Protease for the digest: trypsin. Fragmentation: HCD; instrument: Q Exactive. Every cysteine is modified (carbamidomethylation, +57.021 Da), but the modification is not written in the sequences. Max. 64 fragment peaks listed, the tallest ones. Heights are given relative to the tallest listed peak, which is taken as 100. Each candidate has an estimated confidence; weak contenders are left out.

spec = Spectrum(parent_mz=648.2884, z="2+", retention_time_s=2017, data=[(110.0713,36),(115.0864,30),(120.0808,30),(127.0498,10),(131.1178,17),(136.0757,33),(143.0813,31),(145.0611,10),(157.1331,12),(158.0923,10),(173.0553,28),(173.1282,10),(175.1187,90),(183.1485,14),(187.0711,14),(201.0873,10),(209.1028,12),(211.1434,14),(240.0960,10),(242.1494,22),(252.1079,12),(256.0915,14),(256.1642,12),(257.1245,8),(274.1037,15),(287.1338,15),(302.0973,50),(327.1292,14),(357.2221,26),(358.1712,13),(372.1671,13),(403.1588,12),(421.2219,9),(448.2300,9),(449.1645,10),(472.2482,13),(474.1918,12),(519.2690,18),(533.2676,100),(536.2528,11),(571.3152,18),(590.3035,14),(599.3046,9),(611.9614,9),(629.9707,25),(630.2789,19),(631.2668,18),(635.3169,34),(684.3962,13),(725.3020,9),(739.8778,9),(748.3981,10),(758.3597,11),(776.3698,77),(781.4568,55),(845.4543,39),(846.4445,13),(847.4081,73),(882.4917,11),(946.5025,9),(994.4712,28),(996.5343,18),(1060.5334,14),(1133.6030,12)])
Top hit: N(+0.98)GEFAEGAACLR - 98%
Modifications: deamidation on N1 | Chemical formula: C53H82N16O20S | Calculated mass: 1294.5612 Da | Mass error: +0.8 ppm | Neutral mass: 1294.562 Da
Peak annotations:
immonium F 120.0808
a2+ 145.0611
y1-NH3+ 158.0923
b2+ 173.0553
y1+ 175.1187
a3+ 274.1037
b3+ 302.0973
y3+ 448.2300
b4+ 449.1645
y4+ 519.2690
y5+ 590.3035
y7-H2O+ 758.3597
y7+ 776.3698
y8+ 847.4081
y9+ 994.4712